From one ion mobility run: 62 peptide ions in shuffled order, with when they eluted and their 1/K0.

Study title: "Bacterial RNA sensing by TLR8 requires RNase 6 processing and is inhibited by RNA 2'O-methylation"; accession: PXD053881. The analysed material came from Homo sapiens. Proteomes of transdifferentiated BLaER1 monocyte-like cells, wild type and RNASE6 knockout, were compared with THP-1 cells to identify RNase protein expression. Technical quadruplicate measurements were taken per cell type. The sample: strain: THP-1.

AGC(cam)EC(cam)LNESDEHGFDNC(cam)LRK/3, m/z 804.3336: 30.5 min, 1/K0 0.928
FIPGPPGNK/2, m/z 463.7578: 23.2 min, 1/K0 0.801
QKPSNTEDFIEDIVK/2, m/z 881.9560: 67.1 min, 1/K0 1.102
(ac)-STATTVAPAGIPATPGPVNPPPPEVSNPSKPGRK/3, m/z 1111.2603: 59.5 min, 1/K0 1.126
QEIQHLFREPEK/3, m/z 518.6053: 26.8 min, 1/K0 0.826
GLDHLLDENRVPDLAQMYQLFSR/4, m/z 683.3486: 89.2 min, 1/K0 0.919
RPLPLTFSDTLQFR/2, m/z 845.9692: 73.5 min, 1/K0 1.119
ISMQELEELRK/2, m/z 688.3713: 52.8 min, 1/K0 0.990
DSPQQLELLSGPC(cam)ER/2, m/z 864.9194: 60.9 min, 1/K0 1.063
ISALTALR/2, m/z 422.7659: 35.5 min, 1/K0 0.777
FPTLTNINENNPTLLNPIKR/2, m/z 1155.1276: 74.4 min, 1/K0 1.318
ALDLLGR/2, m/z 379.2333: 44.7 min, 1/K0 0.751
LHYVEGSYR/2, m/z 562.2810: 14.0 min, 1/K0 0.874
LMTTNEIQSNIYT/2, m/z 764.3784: 63.4 min, 1/K0 1.012
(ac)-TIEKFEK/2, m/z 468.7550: 15.6 min, 1/K0 0.831
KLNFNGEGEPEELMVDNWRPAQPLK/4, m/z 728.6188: 71.6 min, 1/K0 0.958
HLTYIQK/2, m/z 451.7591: 9.0 min, 1/K0 0.847
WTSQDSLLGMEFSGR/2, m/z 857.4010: 75.1 min, 1/K0 1.053
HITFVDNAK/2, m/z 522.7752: 15.1 min, 1/K0 0.894
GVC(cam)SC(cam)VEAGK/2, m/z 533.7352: 9.6 min, 1/K0 0.845
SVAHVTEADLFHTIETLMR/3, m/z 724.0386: 88.7 min, 1/K0 0.946
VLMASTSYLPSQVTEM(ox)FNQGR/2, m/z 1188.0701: 77.5 min, 1/K0 1.243
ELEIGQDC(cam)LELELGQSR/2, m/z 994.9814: 76.6 min, 1/K0 1.141
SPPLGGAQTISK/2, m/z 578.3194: 21.2 min, 1/K0 0.880
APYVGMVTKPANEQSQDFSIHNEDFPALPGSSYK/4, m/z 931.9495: 72.0 min, 1/K0 0.994
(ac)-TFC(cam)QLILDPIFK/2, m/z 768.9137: 92.3 min, 1/K0 1.017
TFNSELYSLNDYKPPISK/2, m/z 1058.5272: 67.7 min, 1/K0 1.240
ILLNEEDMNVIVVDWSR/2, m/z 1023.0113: 90.4 min, 1/K0 1.180
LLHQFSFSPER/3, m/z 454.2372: 45.3 min, 1/K0 0.741
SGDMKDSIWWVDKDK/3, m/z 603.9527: 49.9 min, 1/K0 0.875
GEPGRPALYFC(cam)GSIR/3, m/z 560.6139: 49.5 min, 1/K0 0.809
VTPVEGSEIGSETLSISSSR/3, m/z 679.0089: 76.1 min, 1/K0 0.910
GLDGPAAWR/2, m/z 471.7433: 35.2 min, 1/K0 0.778
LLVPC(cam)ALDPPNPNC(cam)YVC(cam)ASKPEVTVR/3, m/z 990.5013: 74.5 min, 1/K0 1.034
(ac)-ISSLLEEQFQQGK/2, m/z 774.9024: 78.4 min, 1/K0 1.023
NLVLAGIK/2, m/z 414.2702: 43.8 min, 1/K0 0.770
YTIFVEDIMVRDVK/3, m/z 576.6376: 75.9 min, 1/K0 0.817
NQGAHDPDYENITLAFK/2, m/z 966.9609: 60.2 min, 1/K0 1.129
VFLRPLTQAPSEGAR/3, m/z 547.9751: 41.3 min, 1/K0 0.826
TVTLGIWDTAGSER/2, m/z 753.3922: 66.4 min, 1/K0 1.016
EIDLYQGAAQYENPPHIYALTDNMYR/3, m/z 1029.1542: 79.5 min, 1/K0 1.040
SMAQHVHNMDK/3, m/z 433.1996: 6.2 min, 1/K0 0.726
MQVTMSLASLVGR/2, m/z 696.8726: 79.2 min, 1/K0 0.963
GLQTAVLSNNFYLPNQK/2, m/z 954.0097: 72.6 min, 1/K0 1.208
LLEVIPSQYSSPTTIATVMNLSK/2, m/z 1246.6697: 87.6 min, 1/K0 1.326
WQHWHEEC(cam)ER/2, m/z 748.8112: 11.2 min, 1/K0 1.006
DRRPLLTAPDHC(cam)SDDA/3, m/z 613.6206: 20.7 min, 1/K0 0.823
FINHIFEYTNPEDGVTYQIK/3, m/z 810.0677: 72.8 min, 1/K0 0.947
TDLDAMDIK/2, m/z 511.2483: 40.3 min, 1/K0 0.845
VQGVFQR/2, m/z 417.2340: 15.5 min, 1/K0 0.762
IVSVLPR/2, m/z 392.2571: 33.7 min, 1/K0 0.754
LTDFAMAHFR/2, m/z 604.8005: 47.8 min, 1/K0 0.964
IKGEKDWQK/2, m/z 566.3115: 6.1 min, 1/K0 0.895
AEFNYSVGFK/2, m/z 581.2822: 52.7 min, 1/K0 0.867
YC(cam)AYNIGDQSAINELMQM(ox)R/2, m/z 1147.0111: 76.8 min, 1/K0 1.223
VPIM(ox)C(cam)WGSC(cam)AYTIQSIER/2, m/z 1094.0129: 74.0 min, 1/K0 1.207
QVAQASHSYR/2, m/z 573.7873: 2.8 min, 1/K0 0.944
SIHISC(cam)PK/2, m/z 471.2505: 11.4 min, 1/K0 0.830
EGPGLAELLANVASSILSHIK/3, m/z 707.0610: 95.4 min, 1/K0 0.961
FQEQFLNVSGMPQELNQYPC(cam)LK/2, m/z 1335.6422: 83.8 min, 1/K0 1.329
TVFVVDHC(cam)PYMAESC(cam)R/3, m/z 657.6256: 48.9 min, 1/K0 0.844
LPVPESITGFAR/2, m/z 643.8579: 68.0 min, 1/K0 0.934